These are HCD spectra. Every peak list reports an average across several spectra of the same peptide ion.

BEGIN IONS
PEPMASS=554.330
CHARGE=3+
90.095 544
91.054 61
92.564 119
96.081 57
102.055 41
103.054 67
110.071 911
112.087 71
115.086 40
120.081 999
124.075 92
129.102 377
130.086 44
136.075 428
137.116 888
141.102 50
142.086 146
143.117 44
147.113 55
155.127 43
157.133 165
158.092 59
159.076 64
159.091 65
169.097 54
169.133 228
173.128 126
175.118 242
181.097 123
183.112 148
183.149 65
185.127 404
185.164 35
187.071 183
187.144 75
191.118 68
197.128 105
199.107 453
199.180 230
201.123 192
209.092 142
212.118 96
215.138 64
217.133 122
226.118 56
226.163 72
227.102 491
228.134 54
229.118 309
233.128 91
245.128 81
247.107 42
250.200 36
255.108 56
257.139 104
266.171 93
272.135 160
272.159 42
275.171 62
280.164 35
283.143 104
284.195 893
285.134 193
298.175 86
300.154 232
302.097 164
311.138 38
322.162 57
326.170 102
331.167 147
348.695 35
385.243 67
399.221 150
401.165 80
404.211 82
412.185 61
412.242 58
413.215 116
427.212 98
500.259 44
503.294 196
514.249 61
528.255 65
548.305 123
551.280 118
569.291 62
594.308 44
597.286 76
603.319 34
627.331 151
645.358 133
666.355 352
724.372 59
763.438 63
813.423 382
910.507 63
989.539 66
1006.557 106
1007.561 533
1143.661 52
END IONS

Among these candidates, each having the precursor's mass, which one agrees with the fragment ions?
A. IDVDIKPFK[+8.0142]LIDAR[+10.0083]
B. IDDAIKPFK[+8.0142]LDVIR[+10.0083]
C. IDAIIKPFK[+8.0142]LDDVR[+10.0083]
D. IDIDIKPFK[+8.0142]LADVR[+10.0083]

C

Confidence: firm
Annotation: 120.081: imm. F | 185.127: y1 | 201.123: a2 | 229.118: b2 | 272.159: a3 | 284.195: y2 | 300.154: b3 | 399.221: y3 | 514.249: y4 | 627.331: y5 | 724.372: PFK[+8.0142]LDD internal | 763.438: y6 | 910.507: y7 | 1007.561: y8